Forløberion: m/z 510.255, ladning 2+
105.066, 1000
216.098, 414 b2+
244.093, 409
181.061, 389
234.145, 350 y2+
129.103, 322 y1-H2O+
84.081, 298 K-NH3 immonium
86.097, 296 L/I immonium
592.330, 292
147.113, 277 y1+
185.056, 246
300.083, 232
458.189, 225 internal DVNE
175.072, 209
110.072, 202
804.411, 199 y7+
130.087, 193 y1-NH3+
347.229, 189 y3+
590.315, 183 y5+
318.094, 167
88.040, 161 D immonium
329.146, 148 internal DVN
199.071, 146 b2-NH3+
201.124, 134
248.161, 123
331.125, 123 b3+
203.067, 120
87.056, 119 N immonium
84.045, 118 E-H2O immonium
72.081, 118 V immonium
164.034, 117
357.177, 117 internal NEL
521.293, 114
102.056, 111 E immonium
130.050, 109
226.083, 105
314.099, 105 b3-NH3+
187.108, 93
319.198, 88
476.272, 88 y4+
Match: SQDVNELSK, probability 0.99
PTMs: none | Formula: C41H70N12O18 | Calculated monoisotopic mass: 1018.4931 Da | Share of listed intensity explained: 51% | Backbone bonds with an ion: 7 of 8 | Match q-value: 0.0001 | Organism: Staphylococcus aureus | Order not fixed by the main ion series: S1-Q2

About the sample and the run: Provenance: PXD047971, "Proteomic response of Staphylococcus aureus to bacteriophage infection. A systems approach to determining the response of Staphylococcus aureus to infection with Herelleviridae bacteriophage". organism=Staphylococcus aureus. Experimental condition: strain: SA191REV (sequence type 239); material: cells; medium: LB. Digest: trypsin. Instrument: Q Exactive HF.